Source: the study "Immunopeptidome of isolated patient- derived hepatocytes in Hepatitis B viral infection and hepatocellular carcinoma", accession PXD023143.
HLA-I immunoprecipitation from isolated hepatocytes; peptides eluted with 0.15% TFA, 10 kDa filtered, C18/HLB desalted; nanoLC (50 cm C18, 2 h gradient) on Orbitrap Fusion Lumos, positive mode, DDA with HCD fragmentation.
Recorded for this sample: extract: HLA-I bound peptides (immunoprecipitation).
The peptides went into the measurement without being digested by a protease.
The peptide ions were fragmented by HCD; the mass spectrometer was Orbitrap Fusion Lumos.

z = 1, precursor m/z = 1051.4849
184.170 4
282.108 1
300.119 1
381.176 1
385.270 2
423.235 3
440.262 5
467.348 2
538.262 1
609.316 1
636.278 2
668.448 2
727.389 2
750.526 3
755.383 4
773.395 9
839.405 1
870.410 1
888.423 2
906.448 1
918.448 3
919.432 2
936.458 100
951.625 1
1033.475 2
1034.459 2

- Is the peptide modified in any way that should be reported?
  No modification to report.

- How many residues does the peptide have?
  The peptide is 8 residues long.

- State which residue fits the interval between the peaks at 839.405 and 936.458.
  Measured gap 97.053 versus residue mass 97.053: a match to proline (P).

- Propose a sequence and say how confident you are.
  DPSVRWEY 99%

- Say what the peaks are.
  839.41: y6; 936.46: y7; 300.12: b3; 870.41: b7; 636.28: y4-NH3; 918.45: y7-H2O; 919.43: y7-NH3; 381.18: b4-H2O; 538.26: b5-NH3; 1033.48: precursor-H2O; 1034.46: precursor-NH3; 440.26: PSVR internal; 755.38: PSVRWE internal

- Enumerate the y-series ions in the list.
  y6 and y7.

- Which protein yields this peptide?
  Plasminogen (PLG, P00747), residues 441 to 448 (other genes whose proteins hold it: 1).